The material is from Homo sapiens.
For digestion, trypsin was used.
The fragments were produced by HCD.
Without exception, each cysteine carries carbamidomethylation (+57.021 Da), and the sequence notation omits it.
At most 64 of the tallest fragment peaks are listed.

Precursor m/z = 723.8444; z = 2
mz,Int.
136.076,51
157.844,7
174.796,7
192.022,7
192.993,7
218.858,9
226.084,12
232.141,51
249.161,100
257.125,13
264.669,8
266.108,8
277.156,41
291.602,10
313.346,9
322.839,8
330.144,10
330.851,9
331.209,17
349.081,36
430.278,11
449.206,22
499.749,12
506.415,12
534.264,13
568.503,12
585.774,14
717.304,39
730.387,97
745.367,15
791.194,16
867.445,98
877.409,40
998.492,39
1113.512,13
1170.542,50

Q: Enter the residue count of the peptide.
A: Length: 13 residues.

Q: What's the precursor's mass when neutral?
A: Mass (neutral) 1445.674 Da, computed as (m/z − 1.00728) × 2.

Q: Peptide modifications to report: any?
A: Yes, list deamidation on N4.

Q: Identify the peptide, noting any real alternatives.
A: YIGN[+0.9840]MHGNEVVGR
Estimated probability: 99%

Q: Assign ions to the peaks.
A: 136.08 = Imm-Y, 232.14 = y2, 249.16 = a2, 277.16 = b2, 331.21 = y3, 430.28 = y4, 449.21 = b4, 499.75 = y9^2, 585.77 = y11^2, 717.30 = b6, 730.39 = y7, 867.45 = y8, 998.49 = y9, 1113.51 = y10, 1170.54 = y11

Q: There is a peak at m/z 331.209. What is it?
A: m/z 331.209: y3, the last 3 residues (VGR), charge 1+.

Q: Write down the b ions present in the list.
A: b2, b4 and b6.